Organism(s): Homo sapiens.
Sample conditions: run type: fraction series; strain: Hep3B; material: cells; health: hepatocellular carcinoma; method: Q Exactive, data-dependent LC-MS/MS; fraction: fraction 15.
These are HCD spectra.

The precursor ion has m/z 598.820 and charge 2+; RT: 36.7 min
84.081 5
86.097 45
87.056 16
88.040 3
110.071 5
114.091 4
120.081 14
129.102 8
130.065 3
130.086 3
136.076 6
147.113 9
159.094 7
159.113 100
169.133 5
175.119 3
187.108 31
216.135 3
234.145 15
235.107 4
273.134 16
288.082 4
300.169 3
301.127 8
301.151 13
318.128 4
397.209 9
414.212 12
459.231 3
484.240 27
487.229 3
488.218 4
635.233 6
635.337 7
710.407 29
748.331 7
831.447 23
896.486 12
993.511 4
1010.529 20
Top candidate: SVNWLISYSK 99%
PTMs: none
Chemical formula: C56H85N13O16
Calculated mass: 1195.6237 Da
Intensity explained: 81%
Residues the ladder does not order: S1-V2
Peaks accounted for: {"147.113": "y1", "234.145": "y2", "397.209": "y3", "484.240": "y4", "710.407": "y6", "896.486": "y7", "1010.529": "y8", "187.108": "b2", "301.151": "b3", "487.229": "b4", "129.102": "y1-H2O", "130.086": "y1-NH3", "216.135": "y2-H2O", "993.511": "y8-NH3", "159.113": "a2", "459.231": "a4", "273.134": "int(NW-CO)", "300.169": "int(WL)", "301.127": "int(NW)", "414.212": "int(NWL)", "84.081": "imm(K-NH3)", "86.097": "imm(L/I)", "87.056": "imm(N)", "136.076": "imm(Y)", "159.094": "imm(W)"}